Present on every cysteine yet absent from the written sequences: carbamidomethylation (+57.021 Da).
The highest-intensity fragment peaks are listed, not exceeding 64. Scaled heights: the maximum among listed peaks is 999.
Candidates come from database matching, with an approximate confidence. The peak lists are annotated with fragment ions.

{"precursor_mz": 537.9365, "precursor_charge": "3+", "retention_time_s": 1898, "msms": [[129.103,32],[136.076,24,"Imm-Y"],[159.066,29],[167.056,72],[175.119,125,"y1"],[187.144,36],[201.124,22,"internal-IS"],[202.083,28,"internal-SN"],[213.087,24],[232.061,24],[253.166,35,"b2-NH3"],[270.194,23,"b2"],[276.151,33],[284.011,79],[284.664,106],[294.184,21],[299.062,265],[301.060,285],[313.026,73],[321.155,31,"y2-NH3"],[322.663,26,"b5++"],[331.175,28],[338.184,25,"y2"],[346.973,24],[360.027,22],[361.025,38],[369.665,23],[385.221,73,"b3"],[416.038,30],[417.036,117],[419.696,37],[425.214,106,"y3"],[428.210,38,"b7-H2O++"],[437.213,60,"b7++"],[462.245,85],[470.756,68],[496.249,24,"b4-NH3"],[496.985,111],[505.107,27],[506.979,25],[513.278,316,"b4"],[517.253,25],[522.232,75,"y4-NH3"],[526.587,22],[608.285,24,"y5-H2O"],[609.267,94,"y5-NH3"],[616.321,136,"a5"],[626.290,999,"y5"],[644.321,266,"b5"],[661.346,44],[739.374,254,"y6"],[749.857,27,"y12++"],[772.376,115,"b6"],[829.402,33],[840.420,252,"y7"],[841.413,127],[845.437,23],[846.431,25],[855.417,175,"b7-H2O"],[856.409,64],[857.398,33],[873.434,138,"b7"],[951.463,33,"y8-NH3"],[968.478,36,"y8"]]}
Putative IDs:
#1 IRDQMQTISNSYR | secure, 99%
Formula: C66H110N22O23S; Calculated monoisotopic mass: 1610.7835 Da; Mass error: +2.6 ppm; Share of listed intensity explained: 63%; Bonds covered: 11 of 12; Protein: Cas scaffolding protein family member 4 (CASS4, Q9NQ75); Residues: 516-528; Organism: Homo sapiens; Precursor neutral mass: 1610.788 Da; Order taken from the database: S9-N10

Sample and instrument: Sample from Homo sapiens. The proteins were cleaved with trypsin. Which fragmentation method? HCD.